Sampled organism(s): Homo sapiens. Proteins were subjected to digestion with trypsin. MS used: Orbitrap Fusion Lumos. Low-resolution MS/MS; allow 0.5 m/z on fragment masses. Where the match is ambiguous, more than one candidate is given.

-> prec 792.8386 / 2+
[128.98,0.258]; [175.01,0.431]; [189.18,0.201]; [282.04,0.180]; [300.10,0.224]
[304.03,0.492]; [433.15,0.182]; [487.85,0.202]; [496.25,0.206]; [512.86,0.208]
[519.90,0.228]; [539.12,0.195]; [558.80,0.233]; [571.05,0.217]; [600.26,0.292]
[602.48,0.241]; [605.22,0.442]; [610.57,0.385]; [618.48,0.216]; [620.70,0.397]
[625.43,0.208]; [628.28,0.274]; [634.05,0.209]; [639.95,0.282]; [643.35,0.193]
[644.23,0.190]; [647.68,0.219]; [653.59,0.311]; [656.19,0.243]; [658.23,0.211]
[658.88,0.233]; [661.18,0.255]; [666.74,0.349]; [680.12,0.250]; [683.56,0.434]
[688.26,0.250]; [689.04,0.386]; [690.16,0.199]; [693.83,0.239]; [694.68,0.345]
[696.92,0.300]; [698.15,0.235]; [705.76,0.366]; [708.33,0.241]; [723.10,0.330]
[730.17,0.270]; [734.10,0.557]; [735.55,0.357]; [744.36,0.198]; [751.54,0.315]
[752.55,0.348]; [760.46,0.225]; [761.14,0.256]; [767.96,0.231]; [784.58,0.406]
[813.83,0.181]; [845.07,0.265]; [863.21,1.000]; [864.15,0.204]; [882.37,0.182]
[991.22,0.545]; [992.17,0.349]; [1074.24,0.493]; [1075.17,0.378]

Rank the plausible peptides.
ESTEM[Oxidation]KEETAEER 99%

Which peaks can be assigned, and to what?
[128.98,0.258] ?; [175.01,0.431] y1; [189.18,0.201] ?; [282.04,0.180] ?; [300.10,0.224] ?
[304.03,0.492] y2; [433.15,0.182] y3; [487.85,0.202] ?; [496.25,0.206] y8++; [512.86,0.208] ?
[519.90,0.228] ?; [539.12,0.195] ?; [558.80,0.233] ?; [571.05,0.217] ?; [600.26,0.292] ?
[602.48,0.241] ?; [605.22,0.442] y5; [610.57,0.385] ?; [618.48,0.216] ?; [620.70,0.397] ?
[625.43,0.208] ?; [628.28,0.274] ?; [634.05,0.209] y10++; [639.95,0.282] ?; [643.35,0.193] ?
[644.23,0.190] ?; [647.68,0.219] ?; [653.59,0.311] ?; [656.19,0.243] ?; [658.23,0.211] ?
[658.88,0.233] ?; [661.18,0.255] ?; [666.74,0.349] ?; [680.12,0.250] ?; [683.56,0.434] ?
[688.26,0.250] ?; [689.04,0.386] ?; [690.16,0.199] ?; [693.83,0.239] ?; [694.68,0.345] ?
[696.92,0.300] ?; [698.15,0.235] ?; [705.76,0.366] b12++; [708.33,0.241] ?; [723.10,0.330] ?
[730.17,0.270] ?; [734.10,0.557] y6; [735.55,0.357] ?; [744.36,0.198] ?; [751.54,0.315] ?
[752.55,0.348] ?; [760.46,0.225] ?; [761.14,0.256] ?; [767.96,0.231] ?; [784.58,0.406] ?
[813.83,0.181] ?; [845.07,0.265] ?; [863.21,1.000] y7; [864.15,0.204] y7 M+1; [882.37,0.182] ?
[991.22,0.545] y8; [992.17,0.349] y8 M+1; [1074.24,0.493] ?; [1075.17,0.378] ?

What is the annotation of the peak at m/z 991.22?
Assignment for m/z 991.22: y8, i.e. the last 8 residues (KEETAEER), charge 1+.

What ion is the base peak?
The ion y7 accounts for m/z 863.21: the last 7 residues (EETAEER), charge 1+.

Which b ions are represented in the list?
b12.